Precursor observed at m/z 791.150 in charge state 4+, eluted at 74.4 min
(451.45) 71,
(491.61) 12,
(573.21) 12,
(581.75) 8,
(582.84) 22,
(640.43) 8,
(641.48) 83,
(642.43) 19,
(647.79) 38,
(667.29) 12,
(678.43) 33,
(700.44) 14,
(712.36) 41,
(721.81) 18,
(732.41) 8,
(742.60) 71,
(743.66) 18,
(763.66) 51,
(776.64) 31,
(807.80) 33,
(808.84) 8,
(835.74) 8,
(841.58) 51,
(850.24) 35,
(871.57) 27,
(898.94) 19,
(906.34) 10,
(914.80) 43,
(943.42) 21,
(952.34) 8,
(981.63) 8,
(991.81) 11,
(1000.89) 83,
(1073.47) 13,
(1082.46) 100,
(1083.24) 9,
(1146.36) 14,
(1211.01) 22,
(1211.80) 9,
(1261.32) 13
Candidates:
  [TMTpro]-DALQK[TMTpro]EEEM[Oxidation]EGDYQETW[Trp->Kynurenin]K[TMTpro] | fairly confident
Modified residues: a TMTpro tag on the N-terminus, a TMTpro tag on K5, oxidation on M9, oxidation to kynurenine on W17 and a TMTpro tag on K18; Bonds covered: 13 of 17; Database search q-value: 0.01; Protein: Elongin-A (ELOA, Q14241); Protein positions: 100-117
Interpreted peaks: y1 451.45, b5++ 582.84, y2 641.48, y2 isotope 642.43, b6++ 647.79, b7++ 712.36, y9++ or b4 732.41, y3 742.60, y3 isotope 743.66, b8++ 776.64, b9++ 850.24, y4 871.57, b10++ 914.80, b11++ 943.42, y5-H2O 981.63, b12-H2O++ 991.81, b12++ 1000.89, b13++ 1082.46, b14++ 1146.36, b15++ 1211.01, b16++ 1261.32

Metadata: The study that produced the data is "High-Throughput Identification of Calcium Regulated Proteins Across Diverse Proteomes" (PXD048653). Species sampled: Homo sapiens. Experimental condition: strain: HEK293T; material: cell lysate, soluble fraction after heating; treatment: thermal gradient 42-62 °C (PISA). The proteins had been digested by trypsin. Run on Orbitrap Eclipse, fragmented with CID. MS2 resolution: low (0.5 m/z tolerance).